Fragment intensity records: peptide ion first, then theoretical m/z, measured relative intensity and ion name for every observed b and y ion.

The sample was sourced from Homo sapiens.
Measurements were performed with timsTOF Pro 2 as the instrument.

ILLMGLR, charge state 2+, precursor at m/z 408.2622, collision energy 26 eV
227.175: I = 7 = b2
340.259: I = 7 = b3
345.224: I = 16 = y3
476.265: I = 30 = y4
589.349: I = 100 = y5
702.433: I = 37 = y6

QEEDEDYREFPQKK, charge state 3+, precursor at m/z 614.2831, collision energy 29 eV
258.108: I = 48 = b2
500.319: I = 36 = y4
548.301: I = 70 = y8++
647.388: I = 41 = y5
670.336: I = 100 = y10++
671.265: I = 18 = b10++
719.792: I = 30 = b11++
727.849: I = 32 = y11++
746.247: I = 16 = b6
792.370: I = 41 = y12++
856.892: I = 37 = y13++
932.531: I = 36 = y7
1210.621: I = 7 = y9

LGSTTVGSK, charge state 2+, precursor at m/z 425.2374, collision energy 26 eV
291.166: I = 30 = y3
359.193: I = 27 = b4
460.240: I = 24 = b5
592.330: I = 10 = y6
679.362: I = 100 = y7
703.362: I = 26 = b8
736.384: I = 49 = y8

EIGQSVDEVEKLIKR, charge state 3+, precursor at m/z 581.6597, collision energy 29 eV
300.155: I = 15 = b3
329.242: I = 23 = y5++
416.298: I = 13 = y3
428.214: I = 24 = b4
529.382: I = 20 = y4
565.332: I = 38 = y9++
614.867: I = 34 = y10++
657.477: I = 24 = y5
658.383: I = 84 = y11++
720.883: I = 30 = b13++
722.412: I = 38 = y12++
729.341: I = 21 = b7
750.923: I = 100 = y13++
786.520: I = 30 = y6
807.465: I = 27 = y14++
885.588: I = 4 = y7
1014.631: I = 18 = y8
1129.658: I = 17 = y9
1315.758: I = 13 = y11

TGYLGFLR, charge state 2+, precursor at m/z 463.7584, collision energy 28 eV
288.203: I = 13 = y2
322.140: I = 21 = b3
435.271: I = 17 = y3
492.245: I = 13 = b5
492.293: I = 100 = y4
605.377: I = 84 = y5
768.440: I = 87 = y6
825.462: I = 27 = y7

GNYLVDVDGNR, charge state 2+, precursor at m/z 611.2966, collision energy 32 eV
335.135: I = 33 = b3
346.183: I = 10 = y3
448.219: I = 20 = b4
461.210: I = 11 = y4
547.287: I = 10 = b5
560.279: I = 19 = y5
662.314: I = 3 = b6
675.306: I = 83 = y6
761.383: I = 4 = b7
774.374: I = 100 = y7
876.410: I = 3 = b8
887.458: I = 36 = y8
1050.521: I = 6 = y9

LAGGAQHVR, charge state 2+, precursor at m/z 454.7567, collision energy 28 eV
498.267: I = 31 = b6
539.305: I = 100 = y4
610.342: I = 41 = y5
667.363: I = 61 = y6
724.385: I = 63 = y7
795.422: I = 65 = y8

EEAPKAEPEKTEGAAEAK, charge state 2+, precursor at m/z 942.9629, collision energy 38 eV
347.193: I = 32 = y3
546.288: I = 87 = y6
555.277: I = 57 = b5
755.357: I = 100 = b7
1033.516: I = 41 = y10
1130.569: I = 47 = y11

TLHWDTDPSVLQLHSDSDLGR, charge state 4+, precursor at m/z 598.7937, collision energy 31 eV
345.224: I = 40 = y3
352.198: I = 53 = b3
435.193: I = 60 = b7++
443.704: I = 55 = y8++
460.251: I = 25 = y4
500.246: I = 37 = y9++
538.277: I = 41 = b4
547.283: I = 35 = y5
564.276: I = 70 = y10++
620.818: I = 84 = y11++
633.312: I = 68 = b11++
653.304: I = 39 = b5
662.310: I = 26 = y6
670.352: I = 100 = y12++
697.341: I = 40 = b12++
713.868: I = 49 = y13++
749.342: I = 58 = y7
754.352: I = 25 = b6
762.394: I = 67 = y14++
819.908: I = 37 = y15++
822.412: I = 16 = b14++
869.379: I = 76 = b7
886.401: I = 66 = y8
999.485: I = 38 = y9
1053.464: I = 15 = b9
1240.628: I = 16 = y11